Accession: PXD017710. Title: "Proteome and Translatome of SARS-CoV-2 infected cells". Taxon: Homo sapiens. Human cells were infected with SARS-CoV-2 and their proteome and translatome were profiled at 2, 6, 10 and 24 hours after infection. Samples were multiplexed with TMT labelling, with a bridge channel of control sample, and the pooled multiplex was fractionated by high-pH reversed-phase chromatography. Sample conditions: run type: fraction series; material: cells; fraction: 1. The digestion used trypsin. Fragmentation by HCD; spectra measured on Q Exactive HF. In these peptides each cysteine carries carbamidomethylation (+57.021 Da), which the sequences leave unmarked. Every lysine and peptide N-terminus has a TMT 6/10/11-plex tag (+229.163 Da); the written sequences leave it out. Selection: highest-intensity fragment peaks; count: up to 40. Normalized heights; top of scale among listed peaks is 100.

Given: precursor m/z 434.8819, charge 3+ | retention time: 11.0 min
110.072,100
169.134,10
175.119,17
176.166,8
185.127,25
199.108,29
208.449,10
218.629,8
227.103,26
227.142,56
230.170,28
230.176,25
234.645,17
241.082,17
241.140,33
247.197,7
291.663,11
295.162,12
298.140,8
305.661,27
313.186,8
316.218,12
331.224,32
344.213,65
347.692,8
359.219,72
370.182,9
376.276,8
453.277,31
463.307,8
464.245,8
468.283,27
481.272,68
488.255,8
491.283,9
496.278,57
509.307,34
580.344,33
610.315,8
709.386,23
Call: NHEM(ox)EEIR (0.85)
PTMs: oxidation on M4
Calculated mass: 1301.6237 Da
Backbone bonds with an ion: 4 of 7
Organism: Homo sapiens
Observed mass: 1301.624 Da
Marked peaks: H immonium at 110.072, y1 at 175.119, whole tag at 230.170, b2++ at 241.140, b3++ at 305.661, a1 at 316.218, b1 at 344.213, a2 at 453.277, b2-NH3 at 464.245, b2 at 481.272, b3 at 610.315